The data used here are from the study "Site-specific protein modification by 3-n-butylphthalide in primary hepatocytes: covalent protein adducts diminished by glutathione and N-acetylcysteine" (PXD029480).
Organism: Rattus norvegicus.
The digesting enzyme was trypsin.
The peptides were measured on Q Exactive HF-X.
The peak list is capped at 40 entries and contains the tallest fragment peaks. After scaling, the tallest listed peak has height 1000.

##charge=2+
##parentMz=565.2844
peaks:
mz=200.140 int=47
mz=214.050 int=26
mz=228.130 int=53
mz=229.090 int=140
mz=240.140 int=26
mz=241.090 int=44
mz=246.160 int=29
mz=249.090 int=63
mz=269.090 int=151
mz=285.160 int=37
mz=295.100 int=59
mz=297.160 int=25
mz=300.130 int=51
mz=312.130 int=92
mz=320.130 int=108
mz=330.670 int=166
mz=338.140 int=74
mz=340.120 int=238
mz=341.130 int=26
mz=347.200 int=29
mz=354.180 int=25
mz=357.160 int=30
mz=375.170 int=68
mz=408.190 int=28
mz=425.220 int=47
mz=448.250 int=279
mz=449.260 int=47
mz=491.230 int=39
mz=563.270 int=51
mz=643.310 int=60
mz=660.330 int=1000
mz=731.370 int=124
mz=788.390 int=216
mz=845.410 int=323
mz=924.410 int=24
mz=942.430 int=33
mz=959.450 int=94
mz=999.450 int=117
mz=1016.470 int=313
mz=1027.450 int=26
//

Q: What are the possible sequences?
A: IGNGGAPDTTAR 99%

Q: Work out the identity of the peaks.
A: 660.330 y6+, 845.410 y9+, 1016.470 y11+, 448.250 y4+, 788.390 y8+, 330.670 y6++, 731.370 y7+, 999.450 y11-NH3+, 959.450 y10+, 643.310 y6-NH3+, 563.270 y5+, 300.130 int. NGGA, 285.160 b3+, 942.430 y10-NH3+, 347.200 y3+, 246.160 y2+

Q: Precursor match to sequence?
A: Calculation gives m/z 565.2835, hence an error of +1.7 ppm.